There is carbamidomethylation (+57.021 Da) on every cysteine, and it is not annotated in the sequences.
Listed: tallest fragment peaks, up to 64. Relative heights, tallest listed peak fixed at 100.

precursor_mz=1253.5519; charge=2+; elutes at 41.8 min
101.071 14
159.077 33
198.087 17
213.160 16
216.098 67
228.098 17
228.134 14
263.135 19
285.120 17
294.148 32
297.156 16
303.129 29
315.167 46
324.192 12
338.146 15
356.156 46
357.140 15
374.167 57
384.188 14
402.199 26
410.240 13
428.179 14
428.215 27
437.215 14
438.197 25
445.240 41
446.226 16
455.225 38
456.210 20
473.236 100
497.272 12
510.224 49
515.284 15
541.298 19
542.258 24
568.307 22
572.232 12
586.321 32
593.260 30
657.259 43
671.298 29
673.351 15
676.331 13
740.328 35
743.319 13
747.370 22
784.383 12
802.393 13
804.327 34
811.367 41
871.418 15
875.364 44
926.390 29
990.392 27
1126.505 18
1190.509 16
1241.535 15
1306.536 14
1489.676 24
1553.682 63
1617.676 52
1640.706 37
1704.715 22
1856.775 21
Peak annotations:
y2 294.15
y4 510.22
y5 657.26
y6 804.33
y7 875.36
y8 990.39
y10 1190.51
y14 1617.68
y15 1704.72
b2 159.08
b4 374.17
b5 473.24
b6 586.32
b7 673.35
b8 802.39
y4-CH4SO 446.23
y5-CH4SO 593.26
y6-CH4SO 740.33
y7-CH4SO 811.37
y8-CH4SO 926.39
y10-CH4SO 1126.51
y11-CH4SO 1241.54
y14-CH4SO 1553.68
y15-CH4SO 1640.71
y17-CH4SO 1856.78
b3-H2O 228.10
b4-H2O 356.16
b4-NH3 357.14
b5-H2O 455.23
b5-NH3 456.21
b6-H2O 568.31
b8-H2O 784.38
b9-H2O 871.42
a5 445.24
internal SQ-H2O 198.09
internal VL 213.16
internal SQ 216.10
internal QV 228.13
internal SSQ-H2O 285.12
internal SQV-H2O 297.16
internal SSQ 303.13
internal SQV 315.17
internal SSQV 402.20
internal PSQD 428.18
Imm-Q 101.07
Assignment: ASSQVLSESPSQDSLDAFM[Oxidation]SEM[Oxidation]K, probability 99%
Molecular formula: C102H164N26O43S2 | Calculated monoisotopic mass: 2505.0887 Da | Precursor error: +0.2 ppm | Matched intensity: 80% | Bonds covered: 14 of 22 | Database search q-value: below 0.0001 | Protein match: Kanadaptin (SLC4A1AP, Q9BWU0) | Location: 468-490 | Residues whose order the peaks leave open: A1-S2, S3-Q4, P10-D13, S14-L15, S20-E21, M22-K23

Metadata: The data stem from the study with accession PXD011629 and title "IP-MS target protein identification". Conditions of this sample: material: SDS-PAGE gel band of immunoprecipitate; treatment: immunoprecipitation with monoclonal antibody; extract: antibody pull-down, in-gel digest. The peptides come from proteins digested with trypsin. Peptides were fragmented with HCD.